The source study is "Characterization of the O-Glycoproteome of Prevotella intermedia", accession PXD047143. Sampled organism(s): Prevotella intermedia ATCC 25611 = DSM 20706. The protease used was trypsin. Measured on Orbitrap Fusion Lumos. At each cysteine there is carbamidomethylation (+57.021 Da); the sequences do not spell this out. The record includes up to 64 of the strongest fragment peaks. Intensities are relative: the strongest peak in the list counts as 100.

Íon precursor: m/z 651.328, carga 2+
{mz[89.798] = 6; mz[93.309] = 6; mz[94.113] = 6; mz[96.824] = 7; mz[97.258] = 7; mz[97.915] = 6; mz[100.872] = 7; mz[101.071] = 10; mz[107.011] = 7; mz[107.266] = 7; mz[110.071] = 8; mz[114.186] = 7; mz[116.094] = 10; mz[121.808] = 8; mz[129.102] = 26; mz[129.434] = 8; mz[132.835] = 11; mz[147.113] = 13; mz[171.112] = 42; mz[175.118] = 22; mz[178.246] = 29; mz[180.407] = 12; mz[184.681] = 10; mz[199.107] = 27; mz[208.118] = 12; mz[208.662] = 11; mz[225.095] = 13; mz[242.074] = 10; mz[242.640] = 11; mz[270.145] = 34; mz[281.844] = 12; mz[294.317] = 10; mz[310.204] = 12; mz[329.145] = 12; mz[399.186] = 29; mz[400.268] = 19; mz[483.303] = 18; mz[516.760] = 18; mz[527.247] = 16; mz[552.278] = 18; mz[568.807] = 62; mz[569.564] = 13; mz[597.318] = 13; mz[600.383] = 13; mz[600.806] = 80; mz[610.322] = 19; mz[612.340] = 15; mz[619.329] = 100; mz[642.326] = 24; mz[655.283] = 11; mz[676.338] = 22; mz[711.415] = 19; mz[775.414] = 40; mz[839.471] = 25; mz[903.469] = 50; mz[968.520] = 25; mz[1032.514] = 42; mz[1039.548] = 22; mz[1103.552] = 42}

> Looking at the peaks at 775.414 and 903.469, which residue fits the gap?
The spacing of 128.055 matches glutamine (Q), whose residue mass is 128.059.

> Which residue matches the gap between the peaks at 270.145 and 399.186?
Here the gap is 129.041, a match for glutamate (E) with its residue mass of 129.043.

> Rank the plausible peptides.
1. TPAEQVEM[Oxidation]PKR (0.99)

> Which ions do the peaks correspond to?
101.071 → Imm-Q
171.112 → a2
175.118 → y1
199.107 → b2
270.145 → b3
329.145 → AEQ internal
399.186 → b4
400.268 → y3
483.303 → y4-CH4SO
516.760 → y8^2
527.247 → b5
552.278 → y9^2
568.807 → y10-CH4SO^2
600.806 → y10^2
619.329 → prec-CH4SO^2
642.326 → prec-H2O^2
676.338 → y5
711.415 → y6-CH4SO
775.414 → y6
839.471 → y7-CH4SO
903.469 → y7
968.520 → y8-CH4SO
1032.514 → y8
1039.548 → y9-CH4SO
1103.552 → y9

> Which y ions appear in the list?
y1, y3, y5, y6, y7, y8, y9 and y10.

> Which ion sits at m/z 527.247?
At m/z 527.247 the ion is b5, which denotes the first 5 residues (TPAEQ), charge 1+.

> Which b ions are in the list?
b2, b3, b4 and b5.

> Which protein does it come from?
N-acetylmuramoyl-L-alanine amidase (PIOMA14_I_1996, A0A0T7AND0), residues 297 to 307; number of other genes with the same peptide: 11.